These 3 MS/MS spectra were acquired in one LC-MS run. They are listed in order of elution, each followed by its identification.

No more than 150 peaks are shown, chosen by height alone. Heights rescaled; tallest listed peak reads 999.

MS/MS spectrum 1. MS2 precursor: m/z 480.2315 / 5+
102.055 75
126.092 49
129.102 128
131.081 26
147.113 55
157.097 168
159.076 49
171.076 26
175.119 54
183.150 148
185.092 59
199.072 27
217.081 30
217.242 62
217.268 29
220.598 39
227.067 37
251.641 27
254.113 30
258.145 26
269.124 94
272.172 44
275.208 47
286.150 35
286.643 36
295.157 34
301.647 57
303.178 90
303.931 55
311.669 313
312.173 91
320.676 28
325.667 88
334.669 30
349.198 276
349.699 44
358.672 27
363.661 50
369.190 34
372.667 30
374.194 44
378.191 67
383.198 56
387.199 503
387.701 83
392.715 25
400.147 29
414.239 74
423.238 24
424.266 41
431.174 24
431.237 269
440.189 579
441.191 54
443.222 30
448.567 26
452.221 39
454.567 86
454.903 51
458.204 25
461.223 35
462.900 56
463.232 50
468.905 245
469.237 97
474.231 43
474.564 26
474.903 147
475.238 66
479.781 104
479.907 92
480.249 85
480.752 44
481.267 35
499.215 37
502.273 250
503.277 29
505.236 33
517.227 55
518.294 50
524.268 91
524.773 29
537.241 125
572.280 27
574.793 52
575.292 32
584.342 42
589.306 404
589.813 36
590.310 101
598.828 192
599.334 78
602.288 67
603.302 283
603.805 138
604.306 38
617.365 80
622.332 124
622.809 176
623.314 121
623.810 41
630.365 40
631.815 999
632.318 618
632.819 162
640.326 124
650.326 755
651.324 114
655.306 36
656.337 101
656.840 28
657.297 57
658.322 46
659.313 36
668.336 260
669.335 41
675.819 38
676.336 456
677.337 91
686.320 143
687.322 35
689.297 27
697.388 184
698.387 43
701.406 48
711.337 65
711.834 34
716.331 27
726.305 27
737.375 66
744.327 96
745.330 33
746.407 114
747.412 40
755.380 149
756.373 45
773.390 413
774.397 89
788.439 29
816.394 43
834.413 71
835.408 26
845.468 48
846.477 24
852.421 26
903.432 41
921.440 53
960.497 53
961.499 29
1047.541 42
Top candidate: ESYRGHQGHVAAGAVSSTPSNER - 0.90
Elemental formula: C98H153N35O36
Theoretical neutral mass: 2396.1217 Da
Mass error: -0.3 ppm
Bonds covered: 8 of 22
Observed mass: 2396.121 Da
Ions assigned: 686.320 is y_6-NH3, 102.055 is a_1, 834.413 is y_17 2+, 602.288 is y_5, 711.337 is b_14 2+, 301.647 is y_5 2+, 175.119 is y_1, 675.819 is b_13 2+, 286.150 is y_2-H2O, 687.322 is y_6-NH3 13C, 711.834 is b_14 2+ 13C, 505.236 is y_4, 217.081 is b_2, 199.072 is b_2-H2O, 458.204 is b_8 2+

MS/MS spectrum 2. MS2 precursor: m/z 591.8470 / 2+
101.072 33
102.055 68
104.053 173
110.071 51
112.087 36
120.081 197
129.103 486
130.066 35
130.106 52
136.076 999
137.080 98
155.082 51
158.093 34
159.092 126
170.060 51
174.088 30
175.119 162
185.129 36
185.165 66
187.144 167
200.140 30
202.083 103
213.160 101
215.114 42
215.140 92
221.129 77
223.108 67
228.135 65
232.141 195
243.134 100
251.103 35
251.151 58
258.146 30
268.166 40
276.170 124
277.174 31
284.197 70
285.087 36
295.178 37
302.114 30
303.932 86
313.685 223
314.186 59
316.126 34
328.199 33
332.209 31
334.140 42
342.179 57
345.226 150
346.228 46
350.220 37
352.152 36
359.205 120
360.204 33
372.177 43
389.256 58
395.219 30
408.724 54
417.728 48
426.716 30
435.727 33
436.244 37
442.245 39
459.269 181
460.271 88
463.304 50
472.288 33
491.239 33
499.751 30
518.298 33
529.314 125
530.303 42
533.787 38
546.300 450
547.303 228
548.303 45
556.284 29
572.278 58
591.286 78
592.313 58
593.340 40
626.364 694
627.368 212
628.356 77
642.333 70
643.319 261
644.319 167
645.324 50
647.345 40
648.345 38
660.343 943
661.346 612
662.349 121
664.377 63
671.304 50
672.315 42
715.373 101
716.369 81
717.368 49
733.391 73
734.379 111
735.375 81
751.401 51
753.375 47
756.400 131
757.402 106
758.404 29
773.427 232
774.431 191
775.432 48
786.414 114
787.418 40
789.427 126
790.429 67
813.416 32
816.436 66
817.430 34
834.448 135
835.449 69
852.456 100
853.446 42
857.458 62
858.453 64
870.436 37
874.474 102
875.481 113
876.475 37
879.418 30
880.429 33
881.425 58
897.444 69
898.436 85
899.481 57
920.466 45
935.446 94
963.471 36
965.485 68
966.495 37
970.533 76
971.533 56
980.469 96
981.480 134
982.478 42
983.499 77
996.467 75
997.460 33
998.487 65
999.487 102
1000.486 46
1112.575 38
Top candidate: VLALASGPELGR - 0.90
Elemental formula: C52H91N15O16
Theoretical neutral mass: 1181.6768 Da
Mass error: +2.2 ppm
Bonds covered: 7 of 11
Observed mass: 1181.679 Da
Ions assigned: 232.141 is y_2, 175.119 is y_1, 345.226 is y_3, 786.414 is y_8, 715.373 is y_7, 213.160 is b_2, 716.369 is y_7 13C, 970.533 is y_10, 284.197 is b_3, 102.055 is Imm-E, 185.165 is a_2, 971.533 is y_10 13C, 717.368 is y_7 13C2, 346.228 is y_3 13C, 215.114 is y_2-NH3, 787.418 is y_8 13C, 112.087 is Imm-R-NH3, 158.093 is y_1-NH3, 328.199 is y_3-NH3
Probably co-isolated: HIVLSGGSTMYPGLPSR (3+, m/z 591.31): 251.151 is b_2, 350.220 is b_3, 359.205 is y_3, 463.304 is b_4, 472.288 is y_4, 529.314 is y_5, 626.364 is y_6, 664.377 is b_7, 789.427 is y_7, 852.456 is b_9, 920.466 is y_8, 983.499 is b_10

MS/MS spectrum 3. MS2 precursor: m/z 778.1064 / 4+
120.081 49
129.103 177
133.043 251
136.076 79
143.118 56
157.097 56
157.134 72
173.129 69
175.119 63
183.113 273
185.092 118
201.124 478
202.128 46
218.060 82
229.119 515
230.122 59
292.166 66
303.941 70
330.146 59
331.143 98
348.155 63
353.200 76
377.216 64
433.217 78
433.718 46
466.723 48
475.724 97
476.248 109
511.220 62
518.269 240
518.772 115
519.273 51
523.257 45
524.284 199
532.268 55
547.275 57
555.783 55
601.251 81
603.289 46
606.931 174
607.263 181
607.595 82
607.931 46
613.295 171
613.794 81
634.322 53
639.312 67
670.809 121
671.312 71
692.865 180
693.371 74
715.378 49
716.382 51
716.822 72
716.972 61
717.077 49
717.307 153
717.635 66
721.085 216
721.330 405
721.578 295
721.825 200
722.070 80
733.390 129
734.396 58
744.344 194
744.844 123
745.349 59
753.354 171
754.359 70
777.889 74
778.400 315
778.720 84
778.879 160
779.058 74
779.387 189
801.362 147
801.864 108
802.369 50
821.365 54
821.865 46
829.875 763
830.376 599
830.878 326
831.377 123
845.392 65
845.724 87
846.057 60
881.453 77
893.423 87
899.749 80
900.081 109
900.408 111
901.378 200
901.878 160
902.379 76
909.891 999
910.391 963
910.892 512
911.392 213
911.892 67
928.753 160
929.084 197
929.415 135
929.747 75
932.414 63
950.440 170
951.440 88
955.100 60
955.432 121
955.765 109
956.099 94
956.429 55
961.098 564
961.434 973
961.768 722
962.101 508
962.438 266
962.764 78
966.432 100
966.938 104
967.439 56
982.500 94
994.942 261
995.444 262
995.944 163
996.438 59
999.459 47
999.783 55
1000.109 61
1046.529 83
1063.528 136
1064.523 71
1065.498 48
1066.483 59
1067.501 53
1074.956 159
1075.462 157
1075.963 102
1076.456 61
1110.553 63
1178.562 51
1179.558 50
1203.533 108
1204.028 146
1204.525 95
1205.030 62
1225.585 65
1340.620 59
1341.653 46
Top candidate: LDPSYKGTVC[Carbamidomethyl]GLC[Carbamidomethyl]GNFDDQTKNDFTTR - 0.99
Elemental formula: C131H201N37O47S2
Theoretical neutral mass: 3108.3917 Da
Mass error: +1.5 ppm
Bonds covered: 23 of 26
Observed mass: 3108.396 Da
Ions assigned: 909.891 is y_15 2+, 961.434 is y_25 3+ 13C, 910.391 is y_15 2+ 13C, 829.875 is y_14 2+, 961.768 is y_25 3+ 13C2, 830.376 is y_14 2+ 13C, 961.098 is y_25 3+, 229.119 is b_2, 910.892 is y_15 2+ 13C2, 962.101 is y_25 3+ 13C3, 201.124 is a_2, 830.878 is y_14 2+ 13C2, 995.444 is y_17 2+ 13C, 994.942 is y_17 2+, 133.043 is Imm-C(cam), 911.392 is y_15 2+ 13C3, 901.378 is y_15-NH3 2+, 524.284 is y_4, 929.084 is y_24 3+ 13C, 744.344 is y_12 2+, 607.263 is y_15 3+ 13C, 606.931 is y_15 3+, 613.295 is y_10 2+, 753.354 is y_6, 995.944 is y_17 2+ 13C2, 901.878 is y_15-NH3 2+ 13C, 928.753 is y_24 3+, 1074.956 is y_18 2+, 1075.462 is y_18 2+ 13C, 717.307 is y_18 3+ 13C, 801.362 is y_13 2+, 1204.028 is y_21 2+ 13C, 929.415 is y_24 3+ 13C2, 744.844 is y_12 2+ 13C, 831.377 is y_14 2+ 13C3, 670.809 is y_11 2+, 185.092 is int(PS), 900.408 is y_23 3+ 13C2, 900.081 is y_23 3+ 13C, 1203.533 is y_21 2+, 801.864 is y_13 2+ 13C, 966.938 is y_16 2+ 13C, 1075.963 is y_18 2+ 13C2, 966.432 is y_16 2+, 331.143 is int(C[Carbamidomethyl]GL), 1204.525 is y_21 2+ 13C2, 982.500 is y_8, 845.724 is y_22 3+ 13C, 218.060 is int(C[Carbamidomethyl]G), 607.595 is y_15 3+ 13C2, 613.794 is y_10 2+ 13C, 899.749 is y_23 3+, 136.076 is Imm-Y, 881.453 is y_7, 902.379 is y_15-NH3 2+ 13C2, 929.747 is y_24 3+ 13C3, 671.312 is y_11 2+ 13C, 754.359 is y_6 13C, 639.312 is y_5, 292.166 is int(YK), 1225.585 is y_10, 845.392 is y_22 3+, 377.216 is y_3, 175.119 is y_1, 1110.553 is y_9, 348.155 is int(PSY), 1205.030 is y_21 2+ 13C3, 1076.456 is y_18 2+ 13C3, 716.972 is y_18 3+, 846.057 is y_22 3+ 13C2, 1340.620 is y_11, 996.438 is y_17 2+ 13C3, 230.122 is b_2 13C, 745.349 is y_12 2+ 13C2, 330.146 is int(PSY-H2O), 547.275 is y_9-NH3 2+, 967.439 is y_16 2+ 13C2, 157.097 is int(PS-CO), 555.783 is y_9 2+, 821.365 is y_14-NH3 2+, 634.322 is int(PSYKGT), 1178.562 is b_11, 802.369 is y_13 2+ 13C2, 1179.558 is b_11 13C, 120.081 is Imm-F, 999.459 is y_26 3+, 821.865 is y_14-NH3 2+ 13C, 607.931 is y_15 3+ 13C3, 202.128 is a_2 13C

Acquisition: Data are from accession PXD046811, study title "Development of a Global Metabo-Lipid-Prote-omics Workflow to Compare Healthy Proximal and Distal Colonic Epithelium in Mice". The sample material stems from Mus musculus. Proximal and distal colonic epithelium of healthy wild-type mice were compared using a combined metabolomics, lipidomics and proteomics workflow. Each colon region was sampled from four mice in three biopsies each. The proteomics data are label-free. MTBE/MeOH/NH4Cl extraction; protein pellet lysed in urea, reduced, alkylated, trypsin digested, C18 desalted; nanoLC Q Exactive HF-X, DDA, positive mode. Conditions of this sample: genotype: wild type; health: healthy. The sample was digested using trypsin. How were the spectra acquired? On Q Exactive HF-X, using HCD.